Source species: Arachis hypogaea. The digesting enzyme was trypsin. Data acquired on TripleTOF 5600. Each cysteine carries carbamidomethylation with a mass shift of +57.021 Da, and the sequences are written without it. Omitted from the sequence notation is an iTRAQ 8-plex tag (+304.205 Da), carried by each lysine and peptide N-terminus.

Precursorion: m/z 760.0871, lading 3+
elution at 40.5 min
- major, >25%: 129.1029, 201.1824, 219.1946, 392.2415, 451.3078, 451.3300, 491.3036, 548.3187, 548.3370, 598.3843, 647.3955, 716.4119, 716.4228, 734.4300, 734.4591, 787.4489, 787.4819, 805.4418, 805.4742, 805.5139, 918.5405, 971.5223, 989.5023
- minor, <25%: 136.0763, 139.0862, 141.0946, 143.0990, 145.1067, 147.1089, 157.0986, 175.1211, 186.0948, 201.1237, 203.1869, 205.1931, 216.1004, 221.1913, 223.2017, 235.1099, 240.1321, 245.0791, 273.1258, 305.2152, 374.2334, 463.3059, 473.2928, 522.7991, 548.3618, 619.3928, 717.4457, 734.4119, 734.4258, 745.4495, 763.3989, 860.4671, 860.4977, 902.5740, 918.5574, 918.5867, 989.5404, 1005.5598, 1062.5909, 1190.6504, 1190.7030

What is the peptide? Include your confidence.
SVGVSAISGAGVEDFFK
Reliability: 0.99

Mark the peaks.
392.2415: b1
451.3078: y1
463.3059: a2
473.2928: b2-H2O
491.3036: b2
548.3370: b3
598.3843: y2
647.3955: b4
716.4228: b5-H2O
734.4300: b5
745.4495: y3
787.4489: b6-H2O
805.4742: b6
860.4671: y4
918.5574: b7
971.5223: y5-H2O
989.5404: y5
1062.5909: b9
1190.6504: b11